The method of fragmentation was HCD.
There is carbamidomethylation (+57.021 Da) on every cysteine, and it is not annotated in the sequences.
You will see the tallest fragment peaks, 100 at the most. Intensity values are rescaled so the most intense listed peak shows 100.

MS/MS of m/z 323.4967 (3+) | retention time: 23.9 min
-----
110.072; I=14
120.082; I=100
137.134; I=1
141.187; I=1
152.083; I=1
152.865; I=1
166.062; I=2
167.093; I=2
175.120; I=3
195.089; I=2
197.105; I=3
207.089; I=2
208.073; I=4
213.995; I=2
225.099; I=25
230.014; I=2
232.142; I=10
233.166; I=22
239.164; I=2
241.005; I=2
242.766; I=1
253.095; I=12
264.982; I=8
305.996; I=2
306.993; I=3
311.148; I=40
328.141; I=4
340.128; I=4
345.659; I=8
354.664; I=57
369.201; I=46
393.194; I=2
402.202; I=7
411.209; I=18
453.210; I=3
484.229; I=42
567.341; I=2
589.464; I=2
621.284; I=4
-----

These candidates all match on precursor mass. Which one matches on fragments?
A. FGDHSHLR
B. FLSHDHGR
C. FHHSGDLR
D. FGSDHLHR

The answer is FLSHDHGR, option B. Series b and y, matched ions: 2 for A, 8 for B, 2 for C and 2 for D.

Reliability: 0.99
Peak identities: 175.120 -> y1, 232.142 -> y2, 369.201 -> y3, 484.229 -> y4, 621.284 -> y5, 311.148 -> y5++, 354.664 -> y6++, 411.209 -> y7++, 345.659 -> y6-H2O++, 402.202 -> y7-H2O++, 233.166 -> a2, 167.093 -> internal-HG-CO, 195.089 -> internal-HG, 197.105 -> internal-SH-CO, 207.089 -> internal-SH-H2O, 225.099 -> internal-SH, 253.095 -> internal-HD, 340.128 -> internal-SHD, 453.210 -> internal-LSHD, 110.072 -> imm H, 120.082 -> imm F